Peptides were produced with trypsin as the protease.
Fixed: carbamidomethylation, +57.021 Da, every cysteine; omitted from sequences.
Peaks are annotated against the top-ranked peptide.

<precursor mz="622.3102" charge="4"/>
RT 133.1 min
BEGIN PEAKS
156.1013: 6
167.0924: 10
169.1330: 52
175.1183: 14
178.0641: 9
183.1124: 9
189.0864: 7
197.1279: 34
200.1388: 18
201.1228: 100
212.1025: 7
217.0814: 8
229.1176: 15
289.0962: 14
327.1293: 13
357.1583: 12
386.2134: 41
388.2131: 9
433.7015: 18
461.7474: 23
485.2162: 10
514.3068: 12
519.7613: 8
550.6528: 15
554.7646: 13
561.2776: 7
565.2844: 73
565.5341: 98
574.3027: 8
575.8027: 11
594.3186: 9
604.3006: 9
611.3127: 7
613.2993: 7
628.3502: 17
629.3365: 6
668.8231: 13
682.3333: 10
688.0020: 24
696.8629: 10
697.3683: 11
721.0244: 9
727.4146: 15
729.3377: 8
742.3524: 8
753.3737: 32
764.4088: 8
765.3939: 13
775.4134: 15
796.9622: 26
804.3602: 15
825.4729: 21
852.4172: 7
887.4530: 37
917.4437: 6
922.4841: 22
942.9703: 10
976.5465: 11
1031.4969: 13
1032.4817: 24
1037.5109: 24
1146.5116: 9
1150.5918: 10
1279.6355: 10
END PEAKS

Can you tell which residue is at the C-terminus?
R = arginine.

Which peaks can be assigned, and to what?
175.1183 (y1 +R); 386.2134 (y3 +PN); 514.3068 (y4 +K); 628.3502 (y5 +N); 775.4134 (y6 +F); 388.2131 (y6++); 922.4841 (y7 +F); 461.7474 (y7++); 1037.5109 (y8 +N(+0.98)); 1150.5918 (y9 +L); 575.8027 (y9++); 1279.6355 (y10 +E); 696.8629 (y11++ +L); 765.3939 (y12++ +H); 887.4530 (y14++ +PF); 1031.4969 (y16++ +CQ); 688.0020 (y16+++); 721.0244 (y17+++ +V); 753.3737 (y18+++ +P); 565.2844 (y18++++); 229.1176 (b2 +DI); 604.3006 (b10++); 668.8231 (b11++ +E); 942.9703 (y15-NH3++); 201.1228 (a2); 169.1330 (internal-PV-CO); 197.1279 (internal-PV); 212.1025 (internal-PN); 289.0962 (internal-CQ); 357.1583 (internal-PVC); 485.2162 (internal-PVCQ); 729.3377 (internal-PVCQPF); 565.5341 (y18++++ isotope); 697.3683 (y11++ isotope)

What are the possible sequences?
DIPVCQPFHLELN(+0.98)FFNKPNR
Confidence in the match: near certain, 99%
Not ruled out: none close